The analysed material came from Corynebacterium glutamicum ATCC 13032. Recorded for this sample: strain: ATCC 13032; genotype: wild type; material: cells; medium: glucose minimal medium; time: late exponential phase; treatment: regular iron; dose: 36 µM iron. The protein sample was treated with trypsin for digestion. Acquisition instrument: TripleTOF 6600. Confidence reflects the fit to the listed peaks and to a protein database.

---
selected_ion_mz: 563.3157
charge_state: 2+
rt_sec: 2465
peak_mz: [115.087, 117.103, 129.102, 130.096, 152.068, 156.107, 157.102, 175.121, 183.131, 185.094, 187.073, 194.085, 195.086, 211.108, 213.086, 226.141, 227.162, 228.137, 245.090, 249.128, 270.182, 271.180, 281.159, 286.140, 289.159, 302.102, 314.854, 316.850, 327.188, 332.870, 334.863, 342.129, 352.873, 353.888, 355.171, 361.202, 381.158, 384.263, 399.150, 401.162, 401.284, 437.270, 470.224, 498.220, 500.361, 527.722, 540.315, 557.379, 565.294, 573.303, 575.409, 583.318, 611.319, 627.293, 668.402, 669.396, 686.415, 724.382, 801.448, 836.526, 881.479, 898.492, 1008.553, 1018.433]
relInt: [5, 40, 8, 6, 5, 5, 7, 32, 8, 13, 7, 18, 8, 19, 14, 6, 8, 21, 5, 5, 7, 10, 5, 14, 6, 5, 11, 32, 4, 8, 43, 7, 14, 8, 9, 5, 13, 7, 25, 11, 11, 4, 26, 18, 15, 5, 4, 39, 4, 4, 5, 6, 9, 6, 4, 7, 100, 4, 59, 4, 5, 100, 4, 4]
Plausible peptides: {"VQPDEGVLIR": "99%"}
Mass error: -1.9 ppm
Explained intensity: 58%
Cleavages seen: 7 of 9
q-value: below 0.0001
Protein match: Glucose-6-phosphate 1-dehydrogenase (zwf, Q8NQ63)
Position in protein: 374-383
Protein's organism: Corynebacterium glutamicum
Order taken from the database: V1-Q2
Peaks accounted for: y1 = 175.12, y3 = 401.28, y4 = 500.36, y5 = 557.38, y6 = 686.42, y7 = 801.45, y8 = 898.49, b2 = 228.14, y2-NH3 = 271.18, y3-NH3 = 384.26, y6-H2O = 668.40, y6-NH3 = 669.40, y8-NH3 = 881.48, y9-H2O = 1008.55, b2-NH3 = 211.11, PD-CO internal = 185.09, EG internal = 187.07, PD internal = 213.09, GVL internal = 270.18, EGV internal = 286.14, PDE internal = 342.13, PDEG internal = 399.15, PDEGV internal = 498.22